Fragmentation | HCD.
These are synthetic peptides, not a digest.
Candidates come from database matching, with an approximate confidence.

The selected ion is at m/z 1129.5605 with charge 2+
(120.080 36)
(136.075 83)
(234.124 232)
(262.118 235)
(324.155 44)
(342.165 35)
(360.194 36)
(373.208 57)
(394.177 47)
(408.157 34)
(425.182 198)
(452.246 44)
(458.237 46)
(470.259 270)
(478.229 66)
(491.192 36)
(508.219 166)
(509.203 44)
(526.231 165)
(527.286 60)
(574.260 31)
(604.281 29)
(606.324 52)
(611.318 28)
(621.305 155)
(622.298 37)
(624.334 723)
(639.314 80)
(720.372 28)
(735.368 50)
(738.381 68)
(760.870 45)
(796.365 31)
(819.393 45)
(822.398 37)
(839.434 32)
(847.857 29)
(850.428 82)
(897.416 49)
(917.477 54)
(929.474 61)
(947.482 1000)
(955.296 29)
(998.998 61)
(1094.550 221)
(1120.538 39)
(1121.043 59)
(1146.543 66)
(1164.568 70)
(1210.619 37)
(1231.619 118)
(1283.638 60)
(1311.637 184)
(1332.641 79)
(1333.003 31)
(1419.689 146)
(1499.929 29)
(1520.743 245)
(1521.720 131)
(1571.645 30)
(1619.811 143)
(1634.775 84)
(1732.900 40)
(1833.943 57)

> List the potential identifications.
NFYTLVTSTHFPPEPGPPEK
Confidence: 99%

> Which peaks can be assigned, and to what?
ion	m/z
immonium F	120.080
immonium Y	136.075
a2	234.124
b2	262.118
int. PPE	324.155
y3	373.208
b3-17	408.157
b3	425.182
y4-18	452.246
y4	470.259
int. PPEPG	478.229
b4-18	508.219
b4-17	509.203
b4	526.231
y5	527.286
y6-18	606.324
a5	611.318
b5-18	621.305
b5-17	622.298
y6	624.334
b5	639.314
b6-18	720.372
y7-18	735.368
b6	738.381
y14^2	760.870
b7-17	822.398
b7	839.434
y8	850.428
y17^2	917.477
y9-18	929.474
y9	947.482
y18^2	998.998
y10	1094.550
precursor-18^2	1120.538
precursor-17^2	1121.043
b10-18	1146.543
b10	1164.568
y11	1231.619
a11	1283.638
b11	1311.637
y12	1332.641
y13	1419.689
y14	1520.743
y15	1619.811
b14	1634.775
y16	1732.900
y17	1833.943

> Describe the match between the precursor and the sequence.
With a calculated m/z of 1129.5600, the error comes to +0.4 ppm.

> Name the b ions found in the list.
b2, b3, b4, b5, b6, b7, b10, b11 and b14.

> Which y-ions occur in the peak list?
y3, y4, y5, y6, y8, y9, y10, y11, y12, y13, y14, y15, y16, y17 and y18.